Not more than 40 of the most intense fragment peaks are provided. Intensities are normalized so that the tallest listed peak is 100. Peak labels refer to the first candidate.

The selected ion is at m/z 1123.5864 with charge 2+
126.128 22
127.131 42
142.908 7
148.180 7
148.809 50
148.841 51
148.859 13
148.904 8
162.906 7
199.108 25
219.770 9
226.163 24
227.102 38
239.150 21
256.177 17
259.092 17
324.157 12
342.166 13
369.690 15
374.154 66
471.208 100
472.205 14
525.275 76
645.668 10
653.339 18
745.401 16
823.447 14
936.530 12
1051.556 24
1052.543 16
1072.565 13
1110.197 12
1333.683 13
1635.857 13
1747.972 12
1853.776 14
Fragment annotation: 199.11 is internal-PE-28, 227.10 is internal-PE, 239.15 is b2-17, 256.18 is b2, 259.09 is y2-18, 324.16 is internal-PPE, 374.15 is y3, 471.21 is y4, 525.28 is b5, 653.34 is b6, 823.45 is b8, 936.53 is b9, 1051.56 is b10
Putative IDs:
  VRPGDQVALDEQLAAVLPPEE, probability 90%
Chemical formula: C98H160N26O34
Precursor error: -0.3 ppm
Share of listed intensity explained: 52%
Bond coverage: 8 of 20
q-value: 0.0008
From protein: Biotin-dependent 3-methylcrotonyl-coenzyme A carboxylase alpha1 subunit (KCV87_24745, A0AA45L3R0)
Residues: 623-643
Order not fixed by the main ion series: V1-R2, P3-D5, V7-A8, E11-L17, P19-E21

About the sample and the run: The sample derives from Actinosynnema pretiosum. The study asks which proteins of the ansamitocin P-3 (AP-3) producer Actinosynnema pretiosum bind its own product. Cell lysates were photo-crosslinked with an AP-3-derived diazirine-alkyne probe (QG-YNE) or a control probe lacking AP-3 (dead-YNE), enriched on streptavidin, and compared by TMT 2-plex in three assays with different UV exposure times. Enzyme: trypsin. Spectra from Orbitrap Fusion Lumos, fragmentation method HCD.